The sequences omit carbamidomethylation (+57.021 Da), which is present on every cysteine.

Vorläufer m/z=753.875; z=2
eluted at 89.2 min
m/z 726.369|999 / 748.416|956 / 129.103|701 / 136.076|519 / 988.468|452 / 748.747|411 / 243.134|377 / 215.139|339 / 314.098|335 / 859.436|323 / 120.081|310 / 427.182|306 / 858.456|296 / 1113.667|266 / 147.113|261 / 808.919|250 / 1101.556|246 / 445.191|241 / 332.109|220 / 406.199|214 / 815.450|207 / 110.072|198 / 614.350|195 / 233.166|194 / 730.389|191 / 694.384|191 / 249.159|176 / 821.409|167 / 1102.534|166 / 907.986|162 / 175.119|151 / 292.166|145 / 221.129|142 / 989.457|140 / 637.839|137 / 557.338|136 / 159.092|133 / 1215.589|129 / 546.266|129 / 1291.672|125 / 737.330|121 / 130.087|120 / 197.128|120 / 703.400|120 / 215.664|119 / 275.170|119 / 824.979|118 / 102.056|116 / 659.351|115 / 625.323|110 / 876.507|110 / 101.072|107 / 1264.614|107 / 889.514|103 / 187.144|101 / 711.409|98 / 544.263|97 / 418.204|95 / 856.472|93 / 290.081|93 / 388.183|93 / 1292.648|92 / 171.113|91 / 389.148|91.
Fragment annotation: 101.072 Imm-Q, 102.056 a(1), 136.076 Imm-Y, 175.119 y(1), 215.139 a(2), 243.134 b(2), 388.183 b(3)-H2O, 406.199 b(3), 418.204 y(3), 546.266 y(4), 659.351 y(5), 730.389 y(6), 859.436 y(7), 988.468 y(8), 1101.556 y(9), 1264.614 y(10)
Leading candidate: ELYIEEALQNER, 99%
PTMs: none
Calculated mass: 1505.7362 Da
Matched intensity: 26%
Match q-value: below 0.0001
Organism: Mus musculus

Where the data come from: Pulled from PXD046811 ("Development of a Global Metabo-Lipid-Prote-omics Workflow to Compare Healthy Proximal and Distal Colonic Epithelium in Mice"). Organism: Mus musculus. Recorded for this sample: genotype: wild type; health: healthy. Proteins were cut into peptides with trypsin. The instrument in this experiment was Q Exactive HF-X; ions were fragmented by HCD.